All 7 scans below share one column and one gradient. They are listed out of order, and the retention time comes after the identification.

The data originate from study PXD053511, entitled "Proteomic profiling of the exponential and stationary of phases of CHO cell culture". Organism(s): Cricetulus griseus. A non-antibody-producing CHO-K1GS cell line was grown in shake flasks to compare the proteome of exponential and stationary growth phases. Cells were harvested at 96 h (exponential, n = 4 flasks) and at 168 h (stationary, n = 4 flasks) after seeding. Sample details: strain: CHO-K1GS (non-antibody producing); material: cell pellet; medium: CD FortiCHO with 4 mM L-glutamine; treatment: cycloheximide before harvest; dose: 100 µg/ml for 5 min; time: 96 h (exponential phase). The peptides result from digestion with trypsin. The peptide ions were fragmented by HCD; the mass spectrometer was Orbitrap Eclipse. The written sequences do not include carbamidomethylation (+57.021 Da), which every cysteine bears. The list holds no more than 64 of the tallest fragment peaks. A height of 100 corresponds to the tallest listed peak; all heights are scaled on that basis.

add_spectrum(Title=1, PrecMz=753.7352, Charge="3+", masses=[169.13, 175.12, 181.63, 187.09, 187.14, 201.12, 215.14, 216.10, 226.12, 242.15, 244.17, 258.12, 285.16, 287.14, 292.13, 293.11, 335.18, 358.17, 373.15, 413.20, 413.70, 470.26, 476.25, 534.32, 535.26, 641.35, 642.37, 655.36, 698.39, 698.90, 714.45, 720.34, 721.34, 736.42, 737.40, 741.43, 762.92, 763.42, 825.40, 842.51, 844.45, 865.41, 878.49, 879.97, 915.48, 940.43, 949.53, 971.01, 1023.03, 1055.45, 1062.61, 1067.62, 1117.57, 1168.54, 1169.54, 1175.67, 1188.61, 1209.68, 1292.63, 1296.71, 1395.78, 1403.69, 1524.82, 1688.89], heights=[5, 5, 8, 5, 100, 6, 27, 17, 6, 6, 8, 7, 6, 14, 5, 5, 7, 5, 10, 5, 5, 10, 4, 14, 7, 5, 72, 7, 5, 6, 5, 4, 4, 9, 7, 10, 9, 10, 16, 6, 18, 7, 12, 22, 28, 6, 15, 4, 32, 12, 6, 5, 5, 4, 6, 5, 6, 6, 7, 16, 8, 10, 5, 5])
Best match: TISQAAYEVSFLAHVPPLGMK (99%)
Assignments: 335.18 [y3] | 642.37 [y6] | 741.43 [y7] | 878.49 [y8] | 949.53 [y9] | 1062.61 [y10] | 1209.68 [y11] | 1296.71 [y12] | 1395.78 [y13] | 698.39 [y13++] | 1524.82 [y14] | 762.92 [y14++] | 844.45 [y15++] | 879.97 [y16++] | 915.48 [y17++] | 1023.03 [y19++] | 215.14 [b2] | 971.01 [y18-NH3++] | 413.20 [b4-NH3] | 187.14 [a2] | 201.12 [internal IS] | 216.10 [internal SQ] | 287.14 [internal SQA] | 293.11 [internal YE] | 358.17 [internal SQAA] | 698.90 [y13++ isotope] | 763.42 [y14++ isotope]
Probable co-eluting peptide: AWDIAYLQEIDDPEEPEPK/3 at m/z 753.36, with 244.17 [y2] | 258.12 [b2] | 373.15 [b3] | 470.26 [y4] | 720.34 [b6] | 825.40 [y7] | 940.43 [y8] | 1055.45 [y9] | 1168.54 [y10]
Eluted at 95.1 min

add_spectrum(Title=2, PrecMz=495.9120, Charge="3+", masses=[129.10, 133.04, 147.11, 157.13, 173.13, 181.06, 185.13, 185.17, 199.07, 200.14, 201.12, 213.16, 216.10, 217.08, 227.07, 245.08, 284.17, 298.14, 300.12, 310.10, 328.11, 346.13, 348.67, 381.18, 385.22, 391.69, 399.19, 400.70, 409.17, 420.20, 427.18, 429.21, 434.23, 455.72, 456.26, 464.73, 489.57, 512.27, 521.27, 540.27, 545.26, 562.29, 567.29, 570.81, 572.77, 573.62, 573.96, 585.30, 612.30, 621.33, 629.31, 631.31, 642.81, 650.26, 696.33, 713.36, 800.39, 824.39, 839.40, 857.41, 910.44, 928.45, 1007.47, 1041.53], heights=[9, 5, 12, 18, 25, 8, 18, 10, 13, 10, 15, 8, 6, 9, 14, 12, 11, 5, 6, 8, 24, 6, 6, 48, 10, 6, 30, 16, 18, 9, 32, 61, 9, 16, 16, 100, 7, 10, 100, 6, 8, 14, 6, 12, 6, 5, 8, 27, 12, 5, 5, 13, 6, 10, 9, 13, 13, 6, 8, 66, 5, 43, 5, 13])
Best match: EDTVLAGSQEATHK (99%)
Assignments: 147.11 [y1] | 284.17 [y2] | 385.22 [y3] | 456.26 [y4] | 585.30 [y5] | 713.36 [y6] | 800.39 [y7] | 400.70 [y7++] | 857.41 [y8] | 429.21 [y8++] | 928.45 [y9] | 464.73 [y9++] | 1041.53 [y10] | 521.27 [y10++] | 570.81 [y11++] | 621.33 [y12++] | 245.08 [b2] | 346.13 [b3] | 629.31 [b6] | 129.10 [y1-H2O] | 567.29 [y5-H2O] | 696.33 [y6-NH3] | 348.67 [y6-NH3++] | 391.69 [y7-H2O++] | 839.40 [y8-H2O] | 420.20 [y8-H2O++] | 910.44 [y9-H2O] | 455.72 [y9-H2O++] | 512.27 [y10-H2O++] | 562.29 [y11-NH3++] | 227.07 [b2-H2O] | 328.11 [b3-H2O] | 427.18 [b4-H2O] | 540.27 [b5-H2O] | 217.08 [a2] | 157.13 [internal LA-CO] | 173.13 [internal TV-CO] | 185.13 [internal LA] | 185.17 [internal VL-CO] | 201.12 [internal TV] | 213.16 [internal VL] | 216.10 [internal SQ]
Eluted at 23.4 min

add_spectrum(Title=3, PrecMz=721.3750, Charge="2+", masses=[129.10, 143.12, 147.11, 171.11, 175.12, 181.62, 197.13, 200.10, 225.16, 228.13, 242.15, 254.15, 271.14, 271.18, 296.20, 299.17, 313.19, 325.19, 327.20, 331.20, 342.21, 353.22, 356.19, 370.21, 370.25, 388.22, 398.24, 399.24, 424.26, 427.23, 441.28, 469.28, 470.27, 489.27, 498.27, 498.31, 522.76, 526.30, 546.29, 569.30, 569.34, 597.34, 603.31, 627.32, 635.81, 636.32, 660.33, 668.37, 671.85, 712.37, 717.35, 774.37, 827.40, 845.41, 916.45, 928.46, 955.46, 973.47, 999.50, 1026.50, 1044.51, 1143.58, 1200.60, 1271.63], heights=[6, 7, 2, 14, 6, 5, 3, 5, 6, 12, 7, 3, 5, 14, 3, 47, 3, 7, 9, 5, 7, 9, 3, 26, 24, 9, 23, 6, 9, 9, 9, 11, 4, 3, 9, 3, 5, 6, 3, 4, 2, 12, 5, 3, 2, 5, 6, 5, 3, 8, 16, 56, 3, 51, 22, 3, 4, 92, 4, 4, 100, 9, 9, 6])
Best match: VAAGVAGAAGGGGGTGPSK (99%)
Assignments: 147.11 [y1] | 331.20 [y3] | 388.22 [y4] | 489.27 [y5] | 546.29 [y6] | 603.31 [y7] | 660.33 [y8] | 717.35 [y9] | 774.37 [y10] | 845.41 [y11] | 916.45 [y12] | 973.47 [y13] | 1044.51 [y14] | 522.76 [y14++] | 1143.58 [y15] | 1200.60 [y16] | 1271.63 [y17] | 636.32 [y17++] | 171.11 [b2] | 242.15 [b3] | 299.17 [b4] | 398.24 [b5] | 469.28 [b6] | 526.30 [b7] | 597.34 [b8] | 668.37 [b9] | 129.10 [y1-H2O] | 313.19 [y3-H2O] | 370.21 [y4-H2O] | 827.40 [y11-H2O] | 955.46 [y13-H2O] | 1026.50 [y14-H2O] | 627.32 [y17-H2O++] | 143.12 [a2] | 271.18 [a4] | 370.25 [a5] | 441.28 [a6] | 498.31 [a7] | 569.34 [a8] | 712.37 [p-H2O++] | 200.10 [internal AAG] | 228.13 [internal AGV] | 271.14 [internal AGAA]
Eluted at 23.2 min

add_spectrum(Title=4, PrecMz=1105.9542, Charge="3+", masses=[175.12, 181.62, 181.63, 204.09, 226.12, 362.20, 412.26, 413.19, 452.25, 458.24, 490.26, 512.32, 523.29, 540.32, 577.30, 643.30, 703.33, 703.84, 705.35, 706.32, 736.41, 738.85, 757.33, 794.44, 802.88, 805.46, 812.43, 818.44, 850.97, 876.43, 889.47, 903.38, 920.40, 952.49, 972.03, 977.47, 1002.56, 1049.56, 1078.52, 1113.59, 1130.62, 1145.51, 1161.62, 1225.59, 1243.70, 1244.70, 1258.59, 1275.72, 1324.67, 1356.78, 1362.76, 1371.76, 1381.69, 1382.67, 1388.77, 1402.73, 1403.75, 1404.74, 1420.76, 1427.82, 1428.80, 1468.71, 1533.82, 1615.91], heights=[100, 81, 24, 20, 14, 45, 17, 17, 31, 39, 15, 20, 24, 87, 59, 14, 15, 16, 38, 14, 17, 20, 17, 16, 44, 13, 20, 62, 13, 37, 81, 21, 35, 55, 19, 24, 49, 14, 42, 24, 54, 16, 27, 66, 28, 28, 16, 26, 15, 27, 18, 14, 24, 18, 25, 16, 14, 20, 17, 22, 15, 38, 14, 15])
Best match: QGLLGAPPAM[Oxidation]PLLSGPALSTALLQLALQSQSQK (99%)
Assignments: 362.20 [y3] | 490.26 [y4] | 577.30 [y5] | 705.35 [y6] | 818.44 [y7] | 889.47 [y8] | 1002.56 [y9] | 1130.62 [y10] | 1243.70 [y11] | 1356.78 [y12] | 1427.82 [y13] | 1615.91 [y15] | 1388.77 [y27++] | 412.26 [b4] | 540.32 [b6] | 805.46 [b9] | 952.49 [b10] | 1275.72 [b13] | 1362.76 [b14] | 1113.59 [y10-NH3] | 452.25 [b5-NH3] | 523.29 [b6-NH3] | 512.32 [a6] | 226.12 [internal GAP] | 413.19 [internal PPAM[Oxidation]] | 1244.70 [y11 isotope]
Eluted at 121.4 min

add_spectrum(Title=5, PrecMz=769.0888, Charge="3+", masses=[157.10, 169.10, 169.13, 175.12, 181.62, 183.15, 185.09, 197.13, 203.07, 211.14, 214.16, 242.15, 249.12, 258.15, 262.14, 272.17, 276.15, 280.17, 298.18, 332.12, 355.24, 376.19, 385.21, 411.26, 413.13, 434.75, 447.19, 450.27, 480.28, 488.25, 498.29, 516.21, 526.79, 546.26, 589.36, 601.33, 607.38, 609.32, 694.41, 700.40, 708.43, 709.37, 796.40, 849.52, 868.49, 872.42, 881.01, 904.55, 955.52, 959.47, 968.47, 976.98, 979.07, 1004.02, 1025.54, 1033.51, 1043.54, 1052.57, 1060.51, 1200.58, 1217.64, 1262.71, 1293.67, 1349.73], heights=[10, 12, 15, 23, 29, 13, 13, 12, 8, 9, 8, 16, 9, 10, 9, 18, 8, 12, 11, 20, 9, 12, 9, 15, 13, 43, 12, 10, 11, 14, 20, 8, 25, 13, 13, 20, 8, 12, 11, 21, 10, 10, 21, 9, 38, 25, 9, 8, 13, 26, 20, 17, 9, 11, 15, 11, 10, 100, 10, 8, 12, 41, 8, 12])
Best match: DSFPVPTVLSPLPSPAVLSEPR (99%)
Assignments: 175.12 [y1] | 272.17 [y2] | 488.25 [y4] | 601.33 [y5] | 700.40 [y6] | 868.49 [y8] | 434.75 [y8++] | 955.52 [y9] | 1052.57 [y10] | 526.79 [y10++] | 1262.71 [y12] | 1349.73 [y13] | 203.07 [b2] | 447.19 [b4] | 546.26 [b5] | 1043.54 [b10] | 332.12 [b3-H2O] | 1025.54 [b10-H2O] | 157.10 [internal SP-CO] | 169.10 [internal PA] | 169.13 [internal PV-CO] | 183.15 [internal PL-CO] | 185.09 [internal SP] | 197.13 [internal PV] | 211.14 [internal PL] | 280.17 [internal VPT-H2O] | 298.18 [internal VPT] | 411.26 [internal PTVL] | 498.29 [internal PTVLS] | 607.38 [internal PVPTVL]
Eluted at 113.0 min

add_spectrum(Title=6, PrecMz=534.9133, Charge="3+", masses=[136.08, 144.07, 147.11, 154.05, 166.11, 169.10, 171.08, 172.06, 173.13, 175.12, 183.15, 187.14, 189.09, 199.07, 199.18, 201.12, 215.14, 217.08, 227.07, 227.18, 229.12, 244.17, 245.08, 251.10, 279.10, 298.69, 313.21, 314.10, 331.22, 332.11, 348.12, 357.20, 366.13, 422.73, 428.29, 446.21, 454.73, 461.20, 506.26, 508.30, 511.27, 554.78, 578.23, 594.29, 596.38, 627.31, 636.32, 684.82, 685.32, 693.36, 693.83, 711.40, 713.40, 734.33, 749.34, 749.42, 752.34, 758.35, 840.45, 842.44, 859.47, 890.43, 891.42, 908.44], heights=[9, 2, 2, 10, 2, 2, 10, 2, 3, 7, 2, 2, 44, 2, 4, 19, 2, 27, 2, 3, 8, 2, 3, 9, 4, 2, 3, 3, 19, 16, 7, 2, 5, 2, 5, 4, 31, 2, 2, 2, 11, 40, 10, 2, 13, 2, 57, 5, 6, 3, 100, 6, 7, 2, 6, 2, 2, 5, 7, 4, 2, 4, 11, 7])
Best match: SEDYSLPAYMDRR (99%)
Assignments: 175.12 [y1] | 331.22 [y2] | 166.11 [y2++] | 908.44 [y7] | 454.73 [y7++] | 511.27 [y8++] | 554.78 [y9++] | 636.32 [y10++] | 693.83 [y11++] | 758.35 [y12++] | 217.08 [b2] | 332.11 [b3] | 313.21 [y2-H2O] | 890.43 [y7-H2O] | 891.42 [y7-NH3] | 446.21 [y7-NH3++] | 627.31 [y10-H2O++] | 684.82 [y11-H2O++] | 685.32 [y11-NH3++] | 749.34 [y12-H2O++] | 199.07 [b2-H2O] | 314.10 [b3-H2O] | 189.09 [a2] | 169.10 [internal PA] | 173.13 [internal SL-CO] | 201.12 [internal SL] | 227.07 [internal ED-H2O] | 245.08 [internal ED] | 251.10 [internal YS] | 279.10 [internal DY] | 348.12 [internal DYS-H2O] | 366.13 [internal DYS] | 578.23 [internal PAYMD] | 734.33 [internal PAYMDR] | 136.08 [immonium Y]
Eluted at 51.7 min

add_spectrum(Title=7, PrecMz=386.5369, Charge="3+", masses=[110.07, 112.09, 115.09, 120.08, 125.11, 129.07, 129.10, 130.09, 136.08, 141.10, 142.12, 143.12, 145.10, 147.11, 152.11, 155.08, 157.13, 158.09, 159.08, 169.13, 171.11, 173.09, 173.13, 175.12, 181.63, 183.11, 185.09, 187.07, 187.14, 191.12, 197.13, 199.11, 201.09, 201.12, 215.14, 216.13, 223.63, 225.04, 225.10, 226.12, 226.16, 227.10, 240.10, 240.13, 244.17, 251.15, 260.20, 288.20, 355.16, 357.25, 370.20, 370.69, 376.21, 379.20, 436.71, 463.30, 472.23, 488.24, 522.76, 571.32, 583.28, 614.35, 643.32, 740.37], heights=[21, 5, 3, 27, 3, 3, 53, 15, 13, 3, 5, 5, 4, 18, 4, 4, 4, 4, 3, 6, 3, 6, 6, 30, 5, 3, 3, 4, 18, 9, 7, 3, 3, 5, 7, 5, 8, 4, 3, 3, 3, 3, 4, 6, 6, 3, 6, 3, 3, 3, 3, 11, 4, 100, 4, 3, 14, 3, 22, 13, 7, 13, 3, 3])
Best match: LTADPVDRDR (99%)
Assignments: 175.12 [y1] | 223.63 [y3++] | 379.20 [y6++] | 436.71 [y7++] | 472.23 [y8++] | 522.76 [y9++] | 215.14 [b2] | 158.09 [y1-NH3] | 643.32 [y5-NH3] | 740.37 [y6-NH3] | 370.20 [y6-H2O++] | 370.69 [y6-NH3++] | 197.13 [b2-H2O] | 187.14 [a2] | 145.10 [internal TA-CO] | 155.08 [internal TA-H2O] | 159.08 [internal AD-CO] | 173.09 [internal TA] | 187.07 [internal AD] | 583.28 [internal PVDRD] | 112.09 [immonium R-NH3]
Eluted at 21.9 min